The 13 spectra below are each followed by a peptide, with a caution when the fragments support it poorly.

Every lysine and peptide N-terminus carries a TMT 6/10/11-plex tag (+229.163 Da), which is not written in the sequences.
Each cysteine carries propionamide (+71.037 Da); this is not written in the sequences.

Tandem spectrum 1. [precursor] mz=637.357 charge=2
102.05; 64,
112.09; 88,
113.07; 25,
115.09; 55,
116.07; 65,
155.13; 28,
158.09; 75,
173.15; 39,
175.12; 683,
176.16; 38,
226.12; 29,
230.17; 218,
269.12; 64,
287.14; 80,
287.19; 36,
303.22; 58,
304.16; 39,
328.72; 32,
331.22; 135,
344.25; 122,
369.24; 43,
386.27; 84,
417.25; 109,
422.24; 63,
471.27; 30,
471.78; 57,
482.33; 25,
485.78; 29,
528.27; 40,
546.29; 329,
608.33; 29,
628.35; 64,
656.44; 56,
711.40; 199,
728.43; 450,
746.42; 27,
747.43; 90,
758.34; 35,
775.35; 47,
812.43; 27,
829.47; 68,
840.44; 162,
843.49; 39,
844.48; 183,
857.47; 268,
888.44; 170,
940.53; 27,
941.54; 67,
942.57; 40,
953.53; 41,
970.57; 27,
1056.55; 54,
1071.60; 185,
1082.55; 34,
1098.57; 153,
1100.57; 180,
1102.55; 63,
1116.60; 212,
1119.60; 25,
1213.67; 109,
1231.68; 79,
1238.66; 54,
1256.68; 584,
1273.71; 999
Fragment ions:
mz,ion
175.12,y1
304.16,y2
417.25,y3
546.29,y4
775.35,y6
888.44,y7
386.27,b1
728.43,b4
857.47,b5
485.78,b6++
158.09,y1-NH3
287.14,y2-NH3
528.27,y4-H2O
482.33,b2-NH3
711.40,b4-NH3
840.44,b5-NH3
953.53,b6-NH3
829.47,a5
628.35,p-H2O++
1273.71,p
102.05,imm E
112.09,imm R-NH3
230.17,tag ion
Peptide call: RINDEIER
Certainty: secure, 99%
PTMs: only the fixed ones
Elemental formula: C50[13C]4H93N16[15N]O18
Monoisotopic mass: 1272.6989 Da
Intensity explained: 57%
Cleavages seen: 6 of 7
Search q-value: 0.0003
Species: Mus musculus
Precursor neutral mass: 1272.699 Da

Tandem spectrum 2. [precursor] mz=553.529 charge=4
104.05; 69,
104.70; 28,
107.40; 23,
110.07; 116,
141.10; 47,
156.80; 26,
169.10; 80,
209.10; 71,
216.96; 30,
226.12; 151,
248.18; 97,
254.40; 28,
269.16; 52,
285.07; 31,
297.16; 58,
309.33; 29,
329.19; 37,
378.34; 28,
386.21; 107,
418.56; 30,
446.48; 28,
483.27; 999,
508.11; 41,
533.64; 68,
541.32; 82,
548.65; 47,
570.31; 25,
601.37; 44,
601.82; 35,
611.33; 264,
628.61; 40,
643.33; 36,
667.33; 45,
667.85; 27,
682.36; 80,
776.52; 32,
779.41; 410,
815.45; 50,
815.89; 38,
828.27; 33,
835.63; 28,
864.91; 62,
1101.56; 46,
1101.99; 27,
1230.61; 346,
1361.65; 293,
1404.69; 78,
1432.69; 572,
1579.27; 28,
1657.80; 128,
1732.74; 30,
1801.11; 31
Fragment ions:
mz,ion
329.19,y3
386.21,y4
483.27,y5
611.33,y7
682.36,y8
779.41,y9
1101.56,b8
1230.61,b9
1361.65,b10
1432.69,b11
1657.80,b14
864.91,b15++
1404.69,a11
141.10,int. AP-CO
169.10,int. AP
226.12,int. PAG
297.16,int. APAG
104.05,imm M
110.07,imm H
Peptide call: HAAYSVGWEMAPAGAPGPGR
Certainty: secure, 99%
PTMs: only the fixed ones
Elemental formula: C96[13C]4H148N27[15N]O27S
Monoisotopic mass: 2210.0894 Da
Intensity explained: 75%
Cleavages seen: 10 of 19
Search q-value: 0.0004
Species: Mus musculus
Precursor neutral mass: 2210.087 Da

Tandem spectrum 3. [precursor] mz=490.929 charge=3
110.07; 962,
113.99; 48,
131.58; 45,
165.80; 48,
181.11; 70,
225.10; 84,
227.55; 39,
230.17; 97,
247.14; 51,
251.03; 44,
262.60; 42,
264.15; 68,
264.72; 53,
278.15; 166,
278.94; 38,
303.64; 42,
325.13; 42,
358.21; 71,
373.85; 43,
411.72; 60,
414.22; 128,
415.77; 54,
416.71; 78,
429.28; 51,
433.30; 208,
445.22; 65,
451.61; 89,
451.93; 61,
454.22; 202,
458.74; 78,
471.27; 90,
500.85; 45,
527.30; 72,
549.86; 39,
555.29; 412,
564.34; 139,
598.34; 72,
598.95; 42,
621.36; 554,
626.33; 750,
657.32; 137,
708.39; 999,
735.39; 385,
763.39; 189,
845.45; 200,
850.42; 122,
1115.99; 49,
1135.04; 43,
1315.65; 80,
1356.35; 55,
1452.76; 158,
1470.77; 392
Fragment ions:
mz,ion
433.30,y2
564.34,y3
621.36,y4
708.39,y5
845.45,y6
458.74,y7++
555.29,b3
278.15,b3++
626.33,b4
763.39,b5
850.42,b6
454.22,b7++
414.22,y6-H2O++
416.71,b6-H2O++
445.22,b7-H2O++
527.30,a3
735.39,a5
1470.77,p
225.10,int. HS
110.07,imm H
230.17,tag ion
Peptide call: MGHAHSGMGK
Certainty: secure, 99%
PTMs: only the fixed ones
Elemental formula: C56[13C]8H105N17[15N]2O16S2
Monoisotopic mass: 1469.7637 Da
Intensity explained: 77%
Cleavages seen: 6 of 9
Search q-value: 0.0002
Species: Mus musculus
Precursor neutral mass: 1469.765 Da

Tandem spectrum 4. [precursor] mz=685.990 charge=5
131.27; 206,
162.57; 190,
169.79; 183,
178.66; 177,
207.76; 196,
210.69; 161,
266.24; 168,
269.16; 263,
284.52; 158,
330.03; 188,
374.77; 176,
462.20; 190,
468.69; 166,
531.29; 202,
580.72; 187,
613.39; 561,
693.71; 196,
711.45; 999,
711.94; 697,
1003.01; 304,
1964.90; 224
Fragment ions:
mz,ion
269.16,y5++
1003.01,y20++
613.39,b9++
711.45,b11++
Peptide call: KPAAGLSAAPVPPAAAPLLDFSSDSVPPAPR
Certainty: uncertain, 60%
Runners-up: something else - uncertain, 40%
Precursor neutral mass: 3424.914 Da

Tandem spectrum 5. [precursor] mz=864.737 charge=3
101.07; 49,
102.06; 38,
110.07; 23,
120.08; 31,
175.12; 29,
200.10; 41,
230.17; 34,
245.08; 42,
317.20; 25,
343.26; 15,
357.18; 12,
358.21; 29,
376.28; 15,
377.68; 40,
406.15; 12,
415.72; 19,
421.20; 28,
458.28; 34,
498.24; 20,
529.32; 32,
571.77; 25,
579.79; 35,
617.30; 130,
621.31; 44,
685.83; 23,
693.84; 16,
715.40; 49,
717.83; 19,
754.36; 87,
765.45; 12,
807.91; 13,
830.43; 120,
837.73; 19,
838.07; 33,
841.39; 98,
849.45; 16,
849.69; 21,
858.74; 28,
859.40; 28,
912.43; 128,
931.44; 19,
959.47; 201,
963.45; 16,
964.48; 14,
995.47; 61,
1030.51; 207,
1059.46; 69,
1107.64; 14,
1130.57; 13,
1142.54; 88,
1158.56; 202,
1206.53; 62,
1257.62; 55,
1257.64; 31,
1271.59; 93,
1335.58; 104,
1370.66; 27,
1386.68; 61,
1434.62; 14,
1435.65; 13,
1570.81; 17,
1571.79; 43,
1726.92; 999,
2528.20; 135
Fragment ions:
mz,ion
175.12,y1
317.20,y3
617.30,y6
754.36,y7
377.68,y7++
841.39,y8
421.20,y8++
912.43,y9
1059.46,y10
1206.53,y11
1335.58,y12
717.83,y13++
343.26,b1
458.28,b2
529.32,b3
715.40,b4
830.43,b5
959.47,b6
1030.51,b7
1158.56,b8
1257.64,b9
1386.68,b10
995.47,y10-CH4SO
685.83,y13-CH4SO++
1130.57,a8
858.74,p-H2O+++
200.10,int. AQ
245.08,int. DE
357.18,int. QVE
101.07,imm Q
102.06,imm E
110.07,imm H
120.08,imm F
230.17,tag ion
Peptide call: LDAWDEAQVEFM(+15.99)ASHGNEAAR
Certainty: secure, 99%
PTMs: oxidation on M12
Elemental formula: C108[13C]4H167N30[15N]O38S
Monoisotopic mass: 2591.1914 Da
Intensity explained: 53%
Cleavages seen: 17 of 20
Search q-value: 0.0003
Species: Mus musculus
Precursor neutral mass: 2591.189 Da

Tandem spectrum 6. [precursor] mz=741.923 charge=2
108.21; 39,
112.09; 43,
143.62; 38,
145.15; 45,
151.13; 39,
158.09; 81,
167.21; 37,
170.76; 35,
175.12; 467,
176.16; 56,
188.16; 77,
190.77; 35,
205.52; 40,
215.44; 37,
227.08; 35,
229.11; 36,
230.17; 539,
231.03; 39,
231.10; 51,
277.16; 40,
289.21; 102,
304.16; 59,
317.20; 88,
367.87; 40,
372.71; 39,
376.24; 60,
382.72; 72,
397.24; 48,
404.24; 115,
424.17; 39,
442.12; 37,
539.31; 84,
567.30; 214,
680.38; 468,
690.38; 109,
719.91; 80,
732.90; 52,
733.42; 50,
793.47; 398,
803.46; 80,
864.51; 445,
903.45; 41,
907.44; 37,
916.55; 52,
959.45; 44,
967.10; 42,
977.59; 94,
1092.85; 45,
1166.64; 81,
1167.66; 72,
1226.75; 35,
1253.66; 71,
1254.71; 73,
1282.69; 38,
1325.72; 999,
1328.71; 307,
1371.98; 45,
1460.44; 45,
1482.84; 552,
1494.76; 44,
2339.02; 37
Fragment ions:
mz,ion
175.12,y1
304.16,y2
690.38,y6
803.46,y7
916.55,y8
1166.64,y10
317.20,b1
404.24,b2
567.30,b3
680.38,b4
793.47,b5
864.51,b6
977.59,b7
158.09,y1-NH3
289.21,a1
376.24,a2
539.31,a3
1482.84,p
112.09,imm R-NH3
230.17,tag ion
Peptide call: SSYLLAITTER
Certainty: secure, 99%
PTMs: only the fixed ones
Elemental formula: C63[13C]4H112N15[15N]O21
Monoisotopic mass: 1481.8292 Da
Intensity explained: 57%
Cleavages seen: 9 of 10
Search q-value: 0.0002
Species: Mus musculus
Precursor neutral mass: 1481.831 Da

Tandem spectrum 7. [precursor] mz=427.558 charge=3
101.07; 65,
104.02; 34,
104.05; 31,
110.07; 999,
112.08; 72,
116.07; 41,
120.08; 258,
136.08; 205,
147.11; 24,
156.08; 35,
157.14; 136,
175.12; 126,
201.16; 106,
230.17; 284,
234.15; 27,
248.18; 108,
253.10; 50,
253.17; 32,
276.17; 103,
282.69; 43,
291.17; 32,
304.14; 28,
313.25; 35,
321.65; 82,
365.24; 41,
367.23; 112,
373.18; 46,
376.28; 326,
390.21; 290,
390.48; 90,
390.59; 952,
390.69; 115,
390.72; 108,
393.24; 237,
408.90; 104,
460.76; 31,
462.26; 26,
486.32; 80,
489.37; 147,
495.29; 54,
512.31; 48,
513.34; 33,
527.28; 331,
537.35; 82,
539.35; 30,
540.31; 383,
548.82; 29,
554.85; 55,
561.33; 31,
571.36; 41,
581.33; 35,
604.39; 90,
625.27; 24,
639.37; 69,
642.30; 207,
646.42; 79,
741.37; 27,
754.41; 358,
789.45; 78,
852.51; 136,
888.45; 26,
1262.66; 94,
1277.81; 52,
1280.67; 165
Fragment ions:
mz,ion
175.12,y1
276.17,y2
390.21,y3
527.28,y4
642.30,y5
321.65,y5++
741.37,y6
888.45,y7
393.24,b1
540.31,b2
639.37,b3
754.41,b4
373.18,y3-NH3
625.27,y5-NH3
365.24,a1
512.31,a2
1280.67,p
253.10,int. DH
110.07,imm H
120.08,imm F
136.08,imm Y
230.17,tag ion
Peptide call: YFVDHNTR
Certainty: secure, 99%
PTMs: only the fixed ones
Elemental formula: C55[13C]4H86N15[15N]O16
Monoisotopic mass: 1279.6512 Da
Intensity explained: 53%
Cleavages seen: 7 of 7
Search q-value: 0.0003
Precursor neutral mass: 1279.652 Da

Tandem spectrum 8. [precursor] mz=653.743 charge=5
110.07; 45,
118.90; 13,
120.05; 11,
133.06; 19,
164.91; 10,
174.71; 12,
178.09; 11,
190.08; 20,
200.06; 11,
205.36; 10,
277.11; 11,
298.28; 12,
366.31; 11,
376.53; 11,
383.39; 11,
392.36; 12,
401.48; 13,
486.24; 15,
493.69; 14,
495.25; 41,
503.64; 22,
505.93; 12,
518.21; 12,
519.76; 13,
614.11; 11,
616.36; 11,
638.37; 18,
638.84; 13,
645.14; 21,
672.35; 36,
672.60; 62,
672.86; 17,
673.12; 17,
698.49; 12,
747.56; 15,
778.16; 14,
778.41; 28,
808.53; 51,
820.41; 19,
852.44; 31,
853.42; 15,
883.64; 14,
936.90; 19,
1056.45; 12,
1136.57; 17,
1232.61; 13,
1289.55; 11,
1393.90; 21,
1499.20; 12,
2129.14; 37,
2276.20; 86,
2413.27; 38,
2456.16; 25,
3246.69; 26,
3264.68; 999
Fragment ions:
mz,ion
808.53,y4
1393.90,y7
2129.14,y13
2276.20,y14
2413.27,y15
852.44,b6
495.25,b7++
486.24,b7-H2O++
3264.68,p
110.07,imm H
Peptide call: AYDATTHFETTCDDIKDIYKR
Certainty: probable, 90%
PTMs: only the fixed ones
Elemental formula: C136[13C]12H229N32[15N]3O45S
Monoisotopic mass: 3263.6741 Da
Intensity explained: 65%
Cleavages seen: 5 of 20
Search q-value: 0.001
Species: Mus musculus
Precursor neutral mass: 3263.679 Da

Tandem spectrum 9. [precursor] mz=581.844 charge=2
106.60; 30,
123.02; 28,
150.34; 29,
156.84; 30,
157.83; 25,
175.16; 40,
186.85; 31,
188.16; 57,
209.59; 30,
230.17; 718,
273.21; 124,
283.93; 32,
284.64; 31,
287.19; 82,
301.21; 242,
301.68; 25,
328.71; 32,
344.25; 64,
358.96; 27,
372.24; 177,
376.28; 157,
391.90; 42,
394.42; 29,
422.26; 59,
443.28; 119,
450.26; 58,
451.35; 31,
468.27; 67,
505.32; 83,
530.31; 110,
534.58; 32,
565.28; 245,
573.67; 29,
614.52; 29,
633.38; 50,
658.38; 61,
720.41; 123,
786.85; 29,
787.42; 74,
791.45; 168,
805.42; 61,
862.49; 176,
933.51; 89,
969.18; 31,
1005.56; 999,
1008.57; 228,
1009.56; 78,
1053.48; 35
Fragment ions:
mz,ion
376.28,y1
505.32,y2
633.38,y3
720.41,y4
791.45,y5
862.49,y6
301.21,b1
372.24,b2
443.28,b3
530.31,b4
658.38,b5
787.42,b6
273.21,a1
344.25,a2
230.17,tag ion
Peptide call: AAASQEK
Certainty: secure, 99%
PTMs: only the fixed ones
Elemental formula: C44[13C]8H89N11[15N]2O16
Monoisotopic mass: 1161.6759 Da
Intensity explained: 48%
Cleavages seen: 6 of 6
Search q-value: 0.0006
Species: Mus musculus
Precursor neutral mass: 1161.673 Da

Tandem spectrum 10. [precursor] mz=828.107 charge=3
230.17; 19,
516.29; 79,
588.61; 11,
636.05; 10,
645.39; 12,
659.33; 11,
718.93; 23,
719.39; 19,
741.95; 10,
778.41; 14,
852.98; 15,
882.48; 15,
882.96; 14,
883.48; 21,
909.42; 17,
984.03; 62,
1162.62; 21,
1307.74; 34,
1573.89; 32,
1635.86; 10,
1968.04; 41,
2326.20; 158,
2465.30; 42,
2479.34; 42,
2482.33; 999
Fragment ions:
mz,ion
516.29,y5
909.42,y8
882.48,y13++
719.39,b4
645.39,b7++
718.93,b8++
1573.89,b9
852.98,b10++
984.03,b12++
2482.33,p
230.17,tag ion
Peptide call: FQVDKVNFHMFDVGGQR
Certainty: probable, 90%
PTMs: only the fixed ones
Elemental formula: C107[13C]8H174N28[15N]2O29S
Monoisotopic mass: 2481.2993 Da
Intensity explained: 75%
Cleavages seen: 6 of 16
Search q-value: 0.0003
Precursor neutral mass: 2481.299 Da

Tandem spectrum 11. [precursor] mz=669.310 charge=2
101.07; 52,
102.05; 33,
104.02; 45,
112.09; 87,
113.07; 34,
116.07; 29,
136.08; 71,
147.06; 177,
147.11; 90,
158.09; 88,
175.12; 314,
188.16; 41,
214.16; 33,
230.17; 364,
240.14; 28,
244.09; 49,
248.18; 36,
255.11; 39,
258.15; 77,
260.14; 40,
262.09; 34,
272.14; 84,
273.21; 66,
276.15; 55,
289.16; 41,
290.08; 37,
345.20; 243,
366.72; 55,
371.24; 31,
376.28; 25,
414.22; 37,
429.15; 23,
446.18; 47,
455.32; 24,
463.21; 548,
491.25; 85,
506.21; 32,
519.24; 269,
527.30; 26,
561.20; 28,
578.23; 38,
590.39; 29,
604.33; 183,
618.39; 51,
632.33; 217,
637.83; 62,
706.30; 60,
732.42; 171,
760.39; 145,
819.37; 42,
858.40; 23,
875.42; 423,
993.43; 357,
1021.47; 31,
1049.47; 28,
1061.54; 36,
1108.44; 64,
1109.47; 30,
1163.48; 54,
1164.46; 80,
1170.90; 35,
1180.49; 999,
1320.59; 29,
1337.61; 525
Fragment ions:
mz,ion
175.12,y1
289.16,y2
463.21,y3
578.23,y4
819.37,y6
993.43,y7
345.20,b1
519.24,b2
632.33,b3
760.39,b4
875.42,b5
158.09,y1-NH3
272.14,y2-NH3
446.18,y3-NH3
561.20,y4-NH3
491.25,a2
604.33,a3
1337.61,p
244.09,int. QD
262.09,int. DC-CO
290.08,int. DC
101.07,imm Q
112.09,imm R-NH3
230.17,tag ion
Peptide call: DCIQDCNR
Certainty: secure, 99%
PTMs: only the fixed ones
Elemental formula: C49[13C]4H89N16[15N]O19S2
Monoisotopic mass: 1336.6067 Da
Intensity explained: 59%
Cleavages seen: 7 of 7
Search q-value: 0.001
Species: Mus musculus
Precursor neutral mass: 1336.605 Da

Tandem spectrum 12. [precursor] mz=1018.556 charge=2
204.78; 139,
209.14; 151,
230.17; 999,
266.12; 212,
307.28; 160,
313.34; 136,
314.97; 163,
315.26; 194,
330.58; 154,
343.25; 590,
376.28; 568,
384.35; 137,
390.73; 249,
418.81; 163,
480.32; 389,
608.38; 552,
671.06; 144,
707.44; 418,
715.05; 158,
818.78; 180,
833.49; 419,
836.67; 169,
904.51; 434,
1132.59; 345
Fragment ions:
mz,ion
376.28,y1
833.49,y5
904.51,y6
343.25,b1
480.32,b2
608.38,b3
707.44,b4
1132.59,b7
315.26,a1
230.17,tag ion
Peptide call: LHQVYFDAPSCVK
Certainty: secure, 99%
PTMs: only the fixed ones
Elemental formula: C88[13C]8H148N20[15N]2O24S
Monoisotopic mass: 2035.0967 Da
Intensity explained: 68%
Cleavages seen: 7 of 12
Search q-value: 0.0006
Species: Mus musculus
Precursor neutral mass: 2035.097 Da

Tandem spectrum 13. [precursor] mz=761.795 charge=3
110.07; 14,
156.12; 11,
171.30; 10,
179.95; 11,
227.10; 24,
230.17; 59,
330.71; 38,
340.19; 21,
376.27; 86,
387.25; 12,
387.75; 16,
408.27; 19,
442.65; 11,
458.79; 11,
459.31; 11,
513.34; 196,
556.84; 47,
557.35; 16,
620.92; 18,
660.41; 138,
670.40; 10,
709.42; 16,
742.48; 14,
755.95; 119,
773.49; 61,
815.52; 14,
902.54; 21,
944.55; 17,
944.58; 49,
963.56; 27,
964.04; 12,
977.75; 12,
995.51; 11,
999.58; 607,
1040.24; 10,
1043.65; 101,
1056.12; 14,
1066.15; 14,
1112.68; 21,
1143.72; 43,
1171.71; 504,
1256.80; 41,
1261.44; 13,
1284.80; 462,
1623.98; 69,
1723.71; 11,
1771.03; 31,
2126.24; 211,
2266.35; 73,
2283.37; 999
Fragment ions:
mz,ion
376.27,y1
513.34,y2
660.41,y3
330.71,y3++
773.49,y4
387.25,y4++
902.54,y5
999.58,y6
556.84,y7++
670.40,y9++
408.27,b3++
944.58,b4
1043.65,b5
1171.71,b6
1284.80,b7
755.95,b9++
1623.98,b10
1771.03,b11
1143.72,a6
1256.80,a7
2283.37,p
227.10,int. PE
340.19,int. LPE
110.07,imm H
230.17,tag ion
Peptide call: EKVEVQLPELFHK
Certainty: secure, 99%
PTMs: only the fixed ones
Elemental formula: C98[13C]12H178N21[15N]3O27
Monoisotopic mass: 2282.3607 Da
Intensity explained: 86%
Cleavages seen: 10 of 12
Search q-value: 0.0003
Species: Mus musculus
Precursor neutral mass: 2282.363 Da

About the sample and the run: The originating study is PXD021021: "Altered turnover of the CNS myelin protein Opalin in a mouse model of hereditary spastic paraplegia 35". In terms of species, the sample is from Mus musculus. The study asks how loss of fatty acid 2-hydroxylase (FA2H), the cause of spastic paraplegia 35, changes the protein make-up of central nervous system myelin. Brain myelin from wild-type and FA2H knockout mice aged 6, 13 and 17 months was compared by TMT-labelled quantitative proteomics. Proteins were digested with trypsin. For these measurements the instrument was LTQ Orbitrap Velos. Multiply charged fragments may be listed at their singly charged m/z, since the data were charge-deconvoluted.